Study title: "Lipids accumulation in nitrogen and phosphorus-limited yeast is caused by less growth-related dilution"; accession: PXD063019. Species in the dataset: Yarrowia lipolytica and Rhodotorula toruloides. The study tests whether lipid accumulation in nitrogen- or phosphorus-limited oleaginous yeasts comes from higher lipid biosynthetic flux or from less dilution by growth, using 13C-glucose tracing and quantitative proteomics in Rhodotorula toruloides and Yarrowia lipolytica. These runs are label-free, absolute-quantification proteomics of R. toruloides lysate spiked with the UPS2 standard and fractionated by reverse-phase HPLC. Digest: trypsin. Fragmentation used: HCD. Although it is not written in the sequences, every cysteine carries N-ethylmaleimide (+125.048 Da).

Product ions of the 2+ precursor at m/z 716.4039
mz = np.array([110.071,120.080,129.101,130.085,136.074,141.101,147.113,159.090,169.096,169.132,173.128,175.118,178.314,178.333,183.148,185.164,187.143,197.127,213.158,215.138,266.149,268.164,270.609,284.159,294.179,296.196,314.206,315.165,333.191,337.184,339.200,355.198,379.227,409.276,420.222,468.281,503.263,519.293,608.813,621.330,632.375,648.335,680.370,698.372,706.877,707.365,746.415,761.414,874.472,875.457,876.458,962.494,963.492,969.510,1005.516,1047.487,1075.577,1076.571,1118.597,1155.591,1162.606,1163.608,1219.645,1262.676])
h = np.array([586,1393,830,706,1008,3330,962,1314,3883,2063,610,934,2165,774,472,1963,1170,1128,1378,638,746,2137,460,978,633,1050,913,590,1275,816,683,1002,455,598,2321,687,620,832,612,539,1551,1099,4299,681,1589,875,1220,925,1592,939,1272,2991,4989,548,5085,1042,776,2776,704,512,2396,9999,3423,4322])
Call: IVTIMQNPLQFK - 99%
PTMs: none; Formula: C66H110N16O17S; Monoisotopic mass: 1430.7956 Da; Intensity explained: 25%; Bonds covered: 8 of 11; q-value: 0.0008; Protein: 40S ribosomal protein s18 (FGENESH: predicted gene_2.380, A0A061AEQ7); Location: 70-81
Annotation:
  147.11 y1+
  294.18 y2+
  632.38 y5+
  746.42 y6+
  874.47 y7+
  1005.52 y8+
  503.26 y8++
  1118.60 y9+
  1219.65 y10+
  213.16 b2+
  314.21 b3+
  129.10 y1-H2O+
  130.09 y1-NH3+
  296.20 b3-H2O+
  409.28 b4-H2O+
  185.16 a2+
  339.20 int. PLQ
  120.08 imm F